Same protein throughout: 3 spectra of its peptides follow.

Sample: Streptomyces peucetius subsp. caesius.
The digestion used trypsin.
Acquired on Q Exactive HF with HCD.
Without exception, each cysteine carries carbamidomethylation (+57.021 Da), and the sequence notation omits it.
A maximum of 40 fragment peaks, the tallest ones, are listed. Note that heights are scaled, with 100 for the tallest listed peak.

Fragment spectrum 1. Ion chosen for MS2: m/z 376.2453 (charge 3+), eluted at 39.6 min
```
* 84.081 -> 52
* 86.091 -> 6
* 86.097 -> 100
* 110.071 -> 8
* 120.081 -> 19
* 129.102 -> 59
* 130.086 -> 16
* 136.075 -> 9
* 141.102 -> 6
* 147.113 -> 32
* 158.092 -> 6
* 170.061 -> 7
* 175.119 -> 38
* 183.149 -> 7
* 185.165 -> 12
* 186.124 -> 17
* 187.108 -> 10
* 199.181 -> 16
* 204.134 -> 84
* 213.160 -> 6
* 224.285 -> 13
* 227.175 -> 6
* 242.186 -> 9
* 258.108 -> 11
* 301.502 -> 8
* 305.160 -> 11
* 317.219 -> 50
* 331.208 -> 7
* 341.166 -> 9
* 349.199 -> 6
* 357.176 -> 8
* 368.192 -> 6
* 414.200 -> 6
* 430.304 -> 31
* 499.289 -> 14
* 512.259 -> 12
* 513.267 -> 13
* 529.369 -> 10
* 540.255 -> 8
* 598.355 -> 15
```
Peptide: LKAADVVILGK (prob. 0.99)
Interpreted peaks: {"imm K-NH3": 84.081, "imm L/I": 86.097, "y1-H2O": 129.102, "y1-NH3": 130.086, "y1": 147.113, "int. VI-CO": 185.165, "y2-H2O": 186.124, "y2-NH3": 187.108, "int. IL-CO": 199.181, "y2": 204.134, "int. VI": 213.160, "int. IL": 227.175, "b2": 242.186, "int. AAD": 258.108, "y3": 317.219, "int. AADV": 357.176, "y4": 430.304, "b5": 499.289, "y5": 529.369, "b6": 598.355}

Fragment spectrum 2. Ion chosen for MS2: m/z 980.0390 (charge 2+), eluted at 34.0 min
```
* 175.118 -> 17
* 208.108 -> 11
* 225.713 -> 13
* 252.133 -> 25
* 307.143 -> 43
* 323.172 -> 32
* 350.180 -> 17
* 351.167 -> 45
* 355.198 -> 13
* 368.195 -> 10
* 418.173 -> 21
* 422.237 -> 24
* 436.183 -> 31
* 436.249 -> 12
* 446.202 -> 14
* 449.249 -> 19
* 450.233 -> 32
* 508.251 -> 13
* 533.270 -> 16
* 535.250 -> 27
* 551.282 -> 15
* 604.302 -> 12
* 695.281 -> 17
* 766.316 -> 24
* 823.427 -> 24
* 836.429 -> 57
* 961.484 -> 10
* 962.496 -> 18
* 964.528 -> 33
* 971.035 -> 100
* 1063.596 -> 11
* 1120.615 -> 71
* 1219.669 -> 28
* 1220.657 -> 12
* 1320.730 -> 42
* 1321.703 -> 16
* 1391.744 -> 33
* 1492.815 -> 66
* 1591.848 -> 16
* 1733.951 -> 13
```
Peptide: QPAAVTATVGVKPTYGGVSR (prob. 0.99)
Interpreted peaks: {"y1": 175.118, "b2-H2O": 208.108, "b4-H2O": 350.180, "b4-NH3": 351.167, "b4": 368.195, "b5-H2O": 449.249, "b5-NH3": 450.233, "b6-NH3": 551.282, "y8": 836.429, "y9": 964.528, "parent-H2O(2+)": 971.035, "y10": 1063.596, "y11": 1120.615, "y12": 1219.669, "y13": 1320.730, "y14": 1391.744, "y15": 1492.815, "y18": 1733.951}

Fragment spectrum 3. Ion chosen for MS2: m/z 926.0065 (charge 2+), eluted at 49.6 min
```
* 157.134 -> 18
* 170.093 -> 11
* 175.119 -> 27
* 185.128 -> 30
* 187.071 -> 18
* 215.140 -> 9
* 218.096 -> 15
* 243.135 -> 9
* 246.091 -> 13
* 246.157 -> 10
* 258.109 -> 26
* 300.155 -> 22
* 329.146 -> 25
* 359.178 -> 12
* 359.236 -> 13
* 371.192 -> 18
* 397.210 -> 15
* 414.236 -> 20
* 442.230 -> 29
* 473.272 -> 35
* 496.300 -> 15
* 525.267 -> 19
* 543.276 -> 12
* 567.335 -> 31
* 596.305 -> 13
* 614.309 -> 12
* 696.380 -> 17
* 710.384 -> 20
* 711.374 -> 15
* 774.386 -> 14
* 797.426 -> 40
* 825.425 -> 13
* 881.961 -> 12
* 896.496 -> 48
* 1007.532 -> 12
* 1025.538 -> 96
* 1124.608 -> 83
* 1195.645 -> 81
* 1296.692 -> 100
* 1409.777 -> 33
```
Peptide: IAAGELTAVEVTEAHLAR (prob. 0.99)
Interpreted peaks: {"a2": 157.134, "y1": 175.119, "b2": 185.128, "int. GE": 187.071, "int. LT": 215.140, "int. EL": 243.135, "y2": 246.157, "int. AGE": 258.109, "int. GEL": 300.155, "int. AAGE": 329.146, "int. AGEL": 371.192, "a5": 414.236, "b5": 442.230, "y4": 496.300, "y5": 567.335, "y6": 696.380, "y7": 797.426, "y16-NH3(2+)": 825.425, "y8": 896.496, "y9-H2O": 1007.532, "y9": 1025.538, "y10": 1124.608, "y11": 1195.645, "y12": 1296.692, "y13": 1409.777}

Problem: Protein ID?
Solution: Glutamyl-tRNA(Gln) amidotransferase subunit A (gatA, A0ABY6IC52).

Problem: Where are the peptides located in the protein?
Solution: IAAGELTAVEVTEAHLAR (17-34), LKAADVVILGK (113-123), QPAAVTATVGVKPTYGGVSR (183-202).

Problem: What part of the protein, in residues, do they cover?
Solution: 49 out of 498 residues (10%).